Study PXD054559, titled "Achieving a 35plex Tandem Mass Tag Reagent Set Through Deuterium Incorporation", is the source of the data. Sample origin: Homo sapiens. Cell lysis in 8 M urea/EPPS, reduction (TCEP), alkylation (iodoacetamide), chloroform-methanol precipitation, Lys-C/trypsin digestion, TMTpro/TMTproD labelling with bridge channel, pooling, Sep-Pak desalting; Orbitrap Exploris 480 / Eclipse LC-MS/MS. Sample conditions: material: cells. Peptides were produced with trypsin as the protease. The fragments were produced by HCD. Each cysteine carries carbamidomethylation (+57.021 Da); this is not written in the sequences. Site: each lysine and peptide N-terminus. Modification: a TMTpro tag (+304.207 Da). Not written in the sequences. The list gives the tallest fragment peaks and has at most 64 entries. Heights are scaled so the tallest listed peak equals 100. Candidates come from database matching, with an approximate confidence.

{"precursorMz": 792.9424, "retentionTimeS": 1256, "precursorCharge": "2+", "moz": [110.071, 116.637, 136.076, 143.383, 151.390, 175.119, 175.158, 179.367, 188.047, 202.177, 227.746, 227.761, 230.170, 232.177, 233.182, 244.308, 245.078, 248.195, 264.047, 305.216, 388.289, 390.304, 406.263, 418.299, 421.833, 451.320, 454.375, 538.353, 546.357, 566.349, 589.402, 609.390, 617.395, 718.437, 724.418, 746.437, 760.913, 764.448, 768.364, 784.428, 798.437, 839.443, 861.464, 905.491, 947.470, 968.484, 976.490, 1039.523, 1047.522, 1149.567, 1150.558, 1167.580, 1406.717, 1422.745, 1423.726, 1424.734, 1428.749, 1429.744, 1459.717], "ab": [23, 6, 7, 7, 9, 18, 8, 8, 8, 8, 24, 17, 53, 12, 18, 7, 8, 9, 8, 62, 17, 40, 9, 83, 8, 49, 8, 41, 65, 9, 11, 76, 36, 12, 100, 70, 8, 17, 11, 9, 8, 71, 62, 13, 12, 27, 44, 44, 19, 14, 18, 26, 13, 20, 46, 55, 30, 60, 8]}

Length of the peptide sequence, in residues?
It contains 9 residues.

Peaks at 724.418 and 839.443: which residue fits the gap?
The interval measures 115.025 and matches asparagine (N) with deamidation, residue mass 115.027.

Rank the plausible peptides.
LQAEN(deam)DASK
Probability: 0.99

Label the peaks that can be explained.
245.078	int. EN(deam)
305.216	whole tag
390.304	a1
418.299	b1
451.320	y1
538.353	y2
546.357	b2
589.402	a3
609.390	y3
617.395	b3
718.437	a4
724.418	y4
746.437	b4
784.428	p-NH3²⁺
839.443	y5
861.464	b5
968.484	y6
976.490	b6
1039.523	y7
1047.522	b7
1149.567	y8-H2O
1150.558	y8-NH3
1167.580	y8

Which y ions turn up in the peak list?
y1, y2, y3, y4, y5, y6, y7 and y8.

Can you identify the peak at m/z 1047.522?
The signal at m/z 1047.522 corresponds to b7, namely the first 7 residues (LQAENDA), charge 1+.

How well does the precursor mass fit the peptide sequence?
The theoretical m/z is 792.9399, which gives an error of +3.2 ppm.